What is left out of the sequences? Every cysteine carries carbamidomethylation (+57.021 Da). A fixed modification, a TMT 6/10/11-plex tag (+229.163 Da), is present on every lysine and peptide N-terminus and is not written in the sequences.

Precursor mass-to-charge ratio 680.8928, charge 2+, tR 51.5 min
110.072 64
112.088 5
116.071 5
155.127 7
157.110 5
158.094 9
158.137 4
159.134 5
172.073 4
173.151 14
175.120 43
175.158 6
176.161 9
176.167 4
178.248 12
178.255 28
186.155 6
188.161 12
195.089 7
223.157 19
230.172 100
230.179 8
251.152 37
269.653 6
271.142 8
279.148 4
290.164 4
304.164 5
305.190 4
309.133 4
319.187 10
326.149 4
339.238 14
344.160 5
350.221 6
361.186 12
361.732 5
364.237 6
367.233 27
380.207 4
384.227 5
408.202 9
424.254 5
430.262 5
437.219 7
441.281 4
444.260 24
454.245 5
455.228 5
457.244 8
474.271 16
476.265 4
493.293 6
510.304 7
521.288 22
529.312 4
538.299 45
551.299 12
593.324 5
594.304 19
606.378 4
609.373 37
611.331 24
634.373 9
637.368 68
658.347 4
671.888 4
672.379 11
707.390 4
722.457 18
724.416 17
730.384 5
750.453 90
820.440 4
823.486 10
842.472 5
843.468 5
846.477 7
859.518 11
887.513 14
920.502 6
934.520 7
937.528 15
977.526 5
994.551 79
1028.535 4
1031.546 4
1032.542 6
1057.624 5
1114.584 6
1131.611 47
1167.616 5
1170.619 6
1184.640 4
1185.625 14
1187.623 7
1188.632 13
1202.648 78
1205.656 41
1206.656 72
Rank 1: HGNVIHLGER (very strong)
Mods: only the fixed ones
Molecular formula: C56[13C]4H98N19[15N]O16
Error: +10.0 ppm
Explained intensity: 61%
Bond coverage: 9 of 9
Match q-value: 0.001
Protein: Biotin carboxylase (Dhaf_3507, B8FQ64)
Residues: 218-227
Organism: Desulfitobacterium hafniense
Neutral mass: 1359.771 Da
Fragment ions:
y(1): 175.120
y(2): 304.164
y(3): 361.186
y(4): 474.271
y(5): 611.331
y(6): 724.416
y(7): 823.486
y(8): 937.528
y(9): 994.551
b(1): 367.233
b(2): 424.254
b(3): 538.299
b(4): 637.368
b(5): 750.453
b(6): 887.513
b(6)++: 444.260
b(8): 1057.624
b(8)++: 529.312
y(1)-H2O: 157.110
y(1)-NH3: 158.094
y(3)-NH3: 344.160
y(4)-NH3: 457.244
y(5)-H2O: 593.324
y(5)-NH3: 594.304
y(6)-NH3: 707.390
y(8)-NH3: 920.502
y(9)-NH3: 977.526
a(1): 339.238
a(3): 510.304
a(4): 609.373
a(5): 722.457
a(6): 859.518
parent-H2O++: 671.888
parent-NH3++: 672.379
int. GN: 172.073
int. IH-CO: 223.157
int. IH: 251.152
int. GNV: 271.142
int. VIH: 350.221
int. IHL: 364.237
int. GNVI: 384.227
int. HLGE: 437.219
H immonium: 110.072
R-NH3 immonium: 112.088
intact tag: 230.172

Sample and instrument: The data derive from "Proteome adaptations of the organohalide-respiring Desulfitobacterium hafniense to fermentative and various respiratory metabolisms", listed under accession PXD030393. The biological source of the sample is Desulfitobacterium hafniense DCB-2. The protease used was trypsin. The instrument in this experiment was Orbitrap Fusion Lumos; ions were fragmented by HCD.